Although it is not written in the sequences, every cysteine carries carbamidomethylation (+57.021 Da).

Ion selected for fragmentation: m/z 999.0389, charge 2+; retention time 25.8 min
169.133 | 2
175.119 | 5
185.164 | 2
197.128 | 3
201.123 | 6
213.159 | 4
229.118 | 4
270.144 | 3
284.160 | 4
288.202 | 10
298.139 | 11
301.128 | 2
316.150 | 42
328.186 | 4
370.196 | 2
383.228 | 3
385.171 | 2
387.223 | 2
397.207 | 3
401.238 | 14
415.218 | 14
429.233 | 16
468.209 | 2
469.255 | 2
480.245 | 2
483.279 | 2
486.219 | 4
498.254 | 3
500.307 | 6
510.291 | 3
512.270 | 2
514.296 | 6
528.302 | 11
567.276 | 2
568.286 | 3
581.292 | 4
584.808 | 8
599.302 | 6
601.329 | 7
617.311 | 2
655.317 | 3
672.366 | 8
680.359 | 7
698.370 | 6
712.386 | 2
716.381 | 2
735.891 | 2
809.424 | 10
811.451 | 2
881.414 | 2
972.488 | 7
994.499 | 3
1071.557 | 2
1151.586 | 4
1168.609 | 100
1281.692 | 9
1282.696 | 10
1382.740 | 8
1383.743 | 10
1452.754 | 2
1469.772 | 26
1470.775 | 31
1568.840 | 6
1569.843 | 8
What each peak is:
1168.609 → y10
316.150 → b3
1470.775 → y13+i
1469.772 → y13
429.233 → b4
401.238 → a4
415.218 → int SDLV
298.139 → b3-H2O
528.302 → b5
809.424 → y7
288.202 → y2
1383.743 → y12+i
1282.696 → y11+i
1281.692 → y11
672.366 → y6
1382.740 → y12
584.808 → y10²⁺
1569.843 → y14+i
972.488 → y8
601.329 → y5
514.296 → y4
698.370 → b7-H2O
1568.840 → y14
500.307 → a5
201.123 → b2
175.119 → y1
229.118 → int DL
1151.586 → y10-NH3
328.186 → int DLV
213.159 → int LV
568.286 → int PVYHA
655.317 → int PVYHAS
197.128 → int PV
510.291 → b5-H2O
185.164 → int LV-CO
1071.557 → y9
716.381 → b7
811.451 → b8-H2O
169.133 → int PV-CO
385.171 → int ASPE
301.128 → int YH
1452.754 → y13-NH3
Plausible peptides:
- LSDLVSTIPVYHASPEIR [0.99]
Precursor error: +0.2 ppm; Share of listed intensity explained: 87%; Backbone bonds with an ion: 15 of 17; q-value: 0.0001; Protein: Phosphomannomutase/phosphoglucomutase (PMM /PGM) (COPRO5265_0166, B5Y6Y9); Residues: 356-373; Organism: Coprothermobacter proteolyticus; Neutral mass: 1996.063 Da; Order not fixed by the main ion series: L1-S2, P15-E16

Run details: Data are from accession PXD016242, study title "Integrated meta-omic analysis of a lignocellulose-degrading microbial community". Experimental condition: organism: SEM1b microbial consortium (Ruminiclostridium thermocellum, Coprothermobacter proteolyticus, Methanothermobacter thermautotrophicus and others); material: cells from culture; medium: spruce cellulose medium; time: 18 h. The proteins had been digested by trypsin. The instrument in this experiment was Q Exactive; ions were fragmented by HCD.